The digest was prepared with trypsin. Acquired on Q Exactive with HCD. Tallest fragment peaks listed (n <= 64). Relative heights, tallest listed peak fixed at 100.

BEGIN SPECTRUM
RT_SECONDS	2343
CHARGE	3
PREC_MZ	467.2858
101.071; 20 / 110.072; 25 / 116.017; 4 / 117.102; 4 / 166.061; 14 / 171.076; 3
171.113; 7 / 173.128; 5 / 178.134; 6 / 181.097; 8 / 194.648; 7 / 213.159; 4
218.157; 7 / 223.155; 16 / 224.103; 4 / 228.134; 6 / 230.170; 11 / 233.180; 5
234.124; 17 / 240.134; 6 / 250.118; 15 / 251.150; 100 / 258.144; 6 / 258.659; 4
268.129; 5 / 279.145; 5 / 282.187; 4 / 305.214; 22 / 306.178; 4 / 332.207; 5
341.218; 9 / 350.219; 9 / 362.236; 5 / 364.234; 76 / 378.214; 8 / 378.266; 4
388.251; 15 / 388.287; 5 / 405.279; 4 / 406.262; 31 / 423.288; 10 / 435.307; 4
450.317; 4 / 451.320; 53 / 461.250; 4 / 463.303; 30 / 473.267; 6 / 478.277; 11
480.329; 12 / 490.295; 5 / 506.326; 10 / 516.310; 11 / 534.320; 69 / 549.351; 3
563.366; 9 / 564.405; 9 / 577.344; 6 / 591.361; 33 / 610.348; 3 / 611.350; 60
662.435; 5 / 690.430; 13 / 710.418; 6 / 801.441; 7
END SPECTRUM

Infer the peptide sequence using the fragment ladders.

The precursor sits at m/z 467.2858 with charge 3+, so the neutral mass is 1398.836 Da.

The y ions, taken from the C-terminus, build up from water plus a proton (19.018):
y1 451.320: +432.302 = K(+304.21)
y2 611.350: +160.030 = C(+57.02)
y3 710.418: +99.068 = V
Subtract the last y ion from the whole peptide (MH+): 689.42 = an unassigned stretch

b series, read from the N-terminus, starting from a proton (1.007):
b2 251.150: +250.143 = a gap, perhaps H + L/I
b3 364.234: +113.084 = L/I
b4 463.303: +99.069 = V
b5 591.361: +128.058 = Q
b6 690.430: +99.069 = V
Beyond the last b ion, up to the whole peptide (MH+, less water): 691.40 = an unassigned stretch

Together the steps give {250.143}LVQVVC[Carbamidomethyl]K[TMTpro], with each open stretch written as its mass. L = Leu or Ile.

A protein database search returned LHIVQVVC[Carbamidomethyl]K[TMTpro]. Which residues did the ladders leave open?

250.143: LH, 250.143 by calculation
The peptide's calculated mass is 1398.834 Da.

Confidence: 99%
Peak assignments:
immonium Q 101.07
immonium H 110.07
internal IV 213.16
a_2 223.16
internal VQ 228.13
b_2 251.15
cleaved tag 305.21
y_2++ 306.18
internal IVQ 341.22
internal HIV 350.22
b_3 364.23
a_4 435.31
y_1 451.32
b_4 463.30
internal HIVQ 478.28
a_5 563.37
b_5 591.36
y_2 611.35
a_6 662.44
b_6 690.43
y_3 710.42